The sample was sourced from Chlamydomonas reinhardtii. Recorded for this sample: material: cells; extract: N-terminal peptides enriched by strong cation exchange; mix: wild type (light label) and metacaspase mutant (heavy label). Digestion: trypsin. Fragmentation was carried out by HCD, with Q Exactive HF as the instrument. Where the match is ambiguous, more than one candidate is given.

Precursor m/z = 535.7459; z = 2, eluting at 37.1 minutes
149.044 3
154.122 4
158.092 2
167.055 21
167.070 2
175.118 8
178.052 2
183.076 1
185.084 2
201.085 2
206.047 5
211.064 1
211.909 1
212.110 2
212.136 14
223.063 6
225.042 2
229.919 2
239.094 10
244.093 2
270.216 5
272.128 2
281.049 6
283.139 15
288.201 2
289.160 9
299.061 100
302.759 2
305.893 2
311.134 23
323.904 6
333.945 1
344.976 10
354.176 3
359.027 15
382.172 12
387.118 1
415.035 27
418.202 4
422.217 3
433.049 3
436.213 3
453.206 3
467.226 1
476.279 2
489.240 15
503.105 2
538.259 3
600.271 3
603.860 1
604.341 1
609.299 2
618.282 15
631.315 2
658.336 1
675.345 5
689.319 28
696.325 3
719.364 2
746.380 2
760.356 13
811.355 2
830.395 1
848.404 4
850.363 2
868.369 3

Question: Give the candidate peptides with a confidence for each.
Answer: (pyro)-QGAAAAEAEGGR
Est. probability: 0.99

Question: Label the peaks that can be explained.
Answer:
175.12 y1
289.16 y3
418.20 y4
489.24 y5
618.28 y6
689.32 y7
760.36 y8
311.13 b4
382.17 b5
453.21 b6
158.09 y1-NH3
600.27 y6-H2O
283.14 a4
354.18 a5
244.09 int. EGG